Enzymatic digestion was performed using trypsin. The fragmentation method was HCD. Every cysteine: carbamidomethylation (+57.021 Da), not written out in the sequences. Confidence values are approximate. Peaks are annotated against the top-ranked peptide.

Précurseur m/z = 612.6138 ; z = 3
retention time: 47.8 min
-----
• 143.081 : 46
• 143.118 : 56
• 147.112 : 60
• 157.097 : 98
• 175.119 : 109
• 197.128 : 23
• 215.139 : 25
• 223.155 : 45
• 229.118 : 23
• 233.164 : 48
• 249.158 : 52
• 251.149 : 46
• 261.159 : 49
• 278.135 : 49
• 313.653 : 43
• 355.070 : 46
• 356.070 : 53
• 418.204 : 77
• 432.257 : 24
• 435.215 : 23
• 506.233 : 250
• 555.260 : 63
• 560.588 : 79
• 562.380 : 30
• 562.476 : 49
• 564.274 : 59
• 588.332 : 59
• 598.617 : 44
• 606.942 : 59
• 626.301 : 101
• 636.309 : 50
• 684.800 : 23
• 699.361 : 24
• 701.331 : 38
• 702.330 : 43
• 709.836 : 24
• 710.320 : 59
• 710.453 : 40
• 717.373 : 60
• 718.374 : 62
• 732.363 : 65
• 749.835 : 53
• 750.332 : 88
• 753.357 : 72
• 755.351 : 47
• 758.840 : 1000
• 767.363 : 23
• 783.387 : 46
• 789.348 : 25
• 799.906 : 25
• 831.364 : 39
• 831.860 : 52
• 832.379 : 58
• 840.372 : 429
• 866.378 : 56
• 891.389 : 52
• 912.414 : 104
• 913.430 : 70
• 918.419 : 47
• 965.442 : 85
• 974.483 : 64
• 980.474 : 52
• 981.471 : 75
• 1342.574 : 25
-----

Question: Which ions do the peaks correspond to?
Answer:
y1 +R: 175.119
y3 +QD: 418.204
y4 +H: 555.260
y4^2: 278.135
y5 +A: 626.301
y5^2: 313.653
y6 +E: 755.351
y11^2: 710.320
y12^2 +P: 758.840
y12^3: 506.233
y13^2 +Y: 840.372
b1 +[Carbamyl]-I: 157.097
b7: 918.419
b13^2: 831.364
y12-H2O^2: 749.835
y12-NH3^2: 750.332
y13-NH3^2: 831.860
parent-NH3^3: 606.942

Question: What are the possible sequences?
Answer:
* [Carbamyl]-IYPSREEYEAHQDR (99%)